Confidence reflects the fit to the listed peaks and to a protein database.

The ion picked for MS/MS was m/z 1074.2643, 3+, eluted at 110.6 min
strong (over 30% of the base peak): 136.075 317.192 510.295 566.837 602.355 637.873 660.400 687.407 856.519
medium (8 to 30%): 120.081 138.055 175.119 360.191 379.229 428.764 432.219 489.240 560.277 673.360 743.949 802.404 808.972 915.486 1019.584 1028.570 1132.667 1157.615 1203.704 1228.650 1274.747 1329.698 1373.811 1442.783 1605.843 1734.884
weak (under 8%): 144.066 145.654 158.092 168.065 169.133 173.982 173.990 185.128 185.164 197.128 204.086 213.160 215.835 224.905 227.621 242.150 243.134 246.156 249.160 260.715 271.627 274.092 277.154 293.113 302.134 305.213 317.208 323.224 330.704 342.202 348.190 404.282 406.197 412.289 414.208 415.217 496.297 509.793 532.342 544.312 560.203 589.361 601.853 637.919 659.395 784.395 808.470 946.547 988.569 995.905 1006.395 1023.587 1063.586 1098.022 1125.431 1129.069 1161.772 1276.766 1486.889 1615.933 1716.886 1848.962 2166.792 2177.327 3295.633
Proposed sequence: [TMTpro]-VGAGAPVYLAAVLEYLTAEILELAGN[Deamidated]AAR
Assignment confidence: confident, 99%
Could also be: none
Elemental formula: C141[13C]7H239N33[15N]2O44; Monoisotopic mass: 3219.7716 Da; Bond coverage: 26 of 28; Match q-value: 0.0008; Precursor neutral mass: 3219.771 Da
What each peak is: 136.075: Imm-Y; 158.092: y1-NH3; 169.133: internal PV-CO; 175.119: y1; 185.128: internal LA; 185.164: internal VL-CO; 197.128: internal PV; 213.160: internal VL; 242.150: internal AAV; 243.134: internal LE; 246.156: y2; 249.160: internal YL-CO; 277.154: internal YL; 293.113: internal EY; 302.134: internal TAE; 305.213: cleaved tag; 317.192: y3; 342.202: internal VLE; 348.190: internal YLA; 360.191: internal PVY; 404.282: b1; 406.197: internal LEY; 414.208: y4-H2O; 415.217: internal LTAE; 432.219: y4; 489.240: y5; 532.342: b3; 544.312: internal PVYLA; 560.277: y6; 589.361: b4; 660.400: b5; 673.360: y7; 784.395: y8-H2O; 802.404: y8; 856.519: b7; 915.486: y9; 1019.584: b8; 1028.570: y10; 1132.667: b9; 1157.615: y11; 1203.704: b10; 1228.650: y12; 1274.747: b11; 1329.698: y13; 1373.811: b12; 1442.783: y14; 1486.889: b13; 1605.843: y15; 1615.933: b14; 1716.886: y16-H2O; 1734.884: y16

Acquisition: Sample species: Homo sapiens. The peptides result from digestion with trypsin. Spectra from Orbitrap Exploris 480, fragmentation method HCD.